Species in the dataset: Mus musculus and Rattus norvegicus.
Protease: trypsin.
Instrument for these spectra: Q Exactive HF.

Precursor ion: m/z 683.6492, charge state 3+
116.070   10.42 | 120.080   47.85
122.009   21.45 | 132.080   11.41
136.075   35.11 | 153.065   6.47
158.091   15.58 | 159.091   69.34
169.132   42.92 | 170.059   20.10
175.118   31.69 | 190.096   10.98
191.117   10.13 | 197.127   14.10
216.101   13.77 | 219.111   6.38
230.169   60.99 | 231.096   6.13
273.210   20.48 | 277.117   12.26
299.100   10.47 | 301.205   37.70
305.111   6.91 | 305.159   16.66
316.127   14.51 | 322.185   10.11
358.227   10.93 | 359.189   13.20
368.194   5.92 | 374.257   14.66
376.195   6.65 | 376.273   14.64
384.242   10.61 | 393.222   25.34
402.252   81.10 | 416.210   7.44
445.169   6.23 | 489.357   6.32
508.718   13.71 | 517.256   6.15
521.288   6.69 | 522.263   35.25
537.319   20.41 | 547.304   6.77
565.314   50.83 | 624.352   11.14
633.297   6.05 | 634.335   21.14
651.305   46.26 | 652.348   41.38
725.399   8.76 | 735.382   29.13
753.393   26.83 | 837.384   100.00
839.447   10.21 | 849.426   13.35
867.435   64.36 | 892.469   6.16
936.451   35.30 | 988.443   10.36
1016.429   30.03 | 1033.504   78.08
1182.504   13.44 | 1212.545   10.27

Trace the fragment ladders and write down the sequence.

The precursor's neutral mass is 2047.926 Da, given m/z 683.6492 and charge 3+.

From the C-terminus, the y series, with water plus one proton (19.018) as its origin:
y1 175.118: +156.100 = R
y2 322.185: +147.067 = F
y3 393.222: +71.037 = A
y4 522.263: +129.041 = E
y5 651.305: +129.042 = E
y6 837.384: +186.079 = W
y7 936.451: +99.067 = V
y8 1033.504: +97.053 = P
y9 1182.504: +149.000 = C(+45.99)
From: last y ion; to: whole peptide (MH+); difference: 866.43 = a gap, not read here

b fragments, read from the N-terminus, starting with one proton (1.007):
b1 301.205: +300.198 = A with the terminal +229.16
b2 402.252: +101.047 = T
b3 565.314: +163.062 = Y
b4 652.348: +87.034 = S
b5 753.393: +101.045 = T
b6 867.435: +114.042 = N
b7 1016.429: +148.994 = C(+45.99)
b9 1212.545: +196.116 = a gap, perhaps P + V

The matched sequence, (tmt)-ATYSTNC(mmts)PVWEEAFR, has a theoretical mass of 2047.933 Da.

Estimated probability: 99%
Labelled peaks:
ion	m/z
immonium F	120.080
immonium Y	136.075
y1-NH3	158.091
immonium W	159.091
internal PV-CO	169.132
y1	175.118
internal AF-CO	191.117
internal PV	197.127
internal AF	219.111
tag ion	230.169
a1	273.210
b1	301.205
y2-NH3	305.159
internal WE	316.127
y2	322.185
a2	374.257
y3-NH3	376.195
b2-H2O	384.242
y3	393.222
b2	402.252
internal WEE	445.169
y8++	517.256
y4	522.263
a3	537.319
b3-H2O	547.304
b3	565.314
a4	624.352
y5-H2O	633.297
b4-H2O	634.335
y5	651.305
b4	652.348
a5	725.399
b5-H2O	735.382
b5	753.393
y6	837.384
b6-H2O	849.426
b6	867.435
y7	936.451
a7	988.443
b7	1016.429
y8	1033.504
y9	1182.504
b9	1212.545